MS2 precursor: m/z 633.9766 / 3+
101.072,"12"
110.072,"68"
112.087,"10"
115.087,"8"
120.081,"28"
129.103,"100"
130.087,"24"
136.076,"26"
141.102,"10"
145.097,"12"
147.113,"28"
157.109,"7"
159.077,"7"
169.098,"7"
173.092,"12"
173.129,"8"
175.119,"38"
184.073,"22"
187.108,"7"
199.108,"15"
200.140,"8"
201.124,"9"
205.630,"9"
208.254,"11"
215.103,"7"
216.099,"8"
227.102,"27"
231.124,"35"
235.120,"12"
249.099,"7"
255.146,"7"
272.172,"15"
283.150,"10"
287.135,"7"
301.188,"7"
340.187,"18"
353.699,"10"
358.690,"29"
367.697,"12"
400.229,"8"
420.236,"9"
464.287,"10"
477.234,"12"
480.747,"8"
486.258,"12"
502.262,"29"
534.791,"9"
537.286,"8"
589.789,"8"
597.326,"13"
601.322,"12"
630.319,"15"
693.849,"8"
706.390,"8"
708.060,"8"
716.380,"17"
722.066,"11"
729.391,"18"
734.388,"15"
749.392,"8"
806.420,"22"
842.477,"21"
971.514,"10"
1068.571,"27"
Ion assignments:
- 101.07: Q immonium
- 110.07: H immonium
- 112.09: R-NH3 immonium
- 157.11: y1-H2O
- 175.12: y1
- 235.12: b4-H3PO4++
- 283.15: b3-H3PO4
- 287.14: y2-NH3
- 340.19: int PEL
- 367.70: b6-H3PO4++
- 480.75: b8-H3PO4++
- 486.26: y8++
- 502.26: y4
- 534.79: y9++
- 537.29: b9-H3PO4++
- 597.33: b5-H3PO4
- 601.32: prec-H3PO4+++
- 630.32: y5
- 729.39: y6
- 734.39: b6-H3PO4
- 842.48: y7
- 971.51: y8
- 1068.57: y9
Putative IDs: {"RGS[Phospho]WKHPELVQPTER": "99%"}
Molecular formula: C80H127N26O26P; Error: -3.8 ppm; Matched intensity: 38%; Bonds covered: 7 of 14; From protein: Sulfate transporter (NCU02632, Q7SDH8); Location: 215-229; Protein's organism: Neurospora crassa; Residues whose order the peaks leave open: R1-H6, P12-E14

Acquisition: Taxonomy: Neurospora crassa. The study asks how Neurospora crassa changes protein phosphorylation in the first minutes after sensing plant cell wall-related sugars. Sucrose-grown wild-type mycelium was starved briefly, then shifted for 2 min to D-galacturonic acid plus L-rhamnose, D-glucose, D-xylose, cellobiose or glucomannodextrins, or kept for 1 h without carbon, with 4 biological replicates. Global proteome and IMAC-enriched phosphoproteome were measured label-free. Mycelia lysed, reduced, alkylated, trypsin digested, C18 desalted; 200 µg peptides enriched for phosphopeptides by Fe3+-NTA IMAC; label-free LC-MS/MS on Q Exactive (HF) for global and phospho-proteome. Digested with trypsin.